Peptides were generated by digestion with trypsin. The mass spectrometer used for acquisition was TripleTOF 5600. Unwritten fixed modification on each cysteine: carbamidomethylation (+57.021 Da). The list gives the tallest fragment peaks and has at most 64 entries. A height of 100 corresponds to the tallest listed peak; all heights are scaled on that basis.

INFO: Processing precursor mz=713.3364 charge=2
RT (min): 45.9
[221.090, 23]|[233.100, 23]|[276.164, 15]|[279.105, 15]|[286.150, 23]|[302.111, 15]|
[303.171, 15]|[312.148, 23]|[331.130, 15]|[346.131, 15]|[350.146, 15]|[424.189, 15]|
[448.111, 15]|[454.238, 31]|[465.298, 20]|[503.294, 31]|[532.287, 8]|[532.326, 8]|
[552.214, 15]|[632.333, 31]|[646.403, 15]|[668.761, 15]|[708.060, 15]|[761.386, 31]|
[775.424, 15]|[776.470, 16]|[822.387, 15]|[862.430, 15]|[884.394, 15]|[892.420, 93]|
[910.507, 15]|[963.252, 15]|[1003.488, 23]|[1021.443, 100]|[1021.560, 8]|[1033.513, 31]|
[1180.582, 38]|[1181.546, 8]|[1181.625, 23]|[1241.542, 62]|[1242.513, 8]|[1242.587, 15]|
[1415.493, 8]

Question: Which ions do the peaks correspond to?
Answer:
- y2-NH3, 286.150
- y4, 503.294
- y5, 632.333
- y6, 761.386
- y7, 892.420
- y8, 1021.443
- y10, 1241.542

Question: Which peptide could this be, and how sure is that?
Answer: LAGYEMEESIQR (prob. 99%)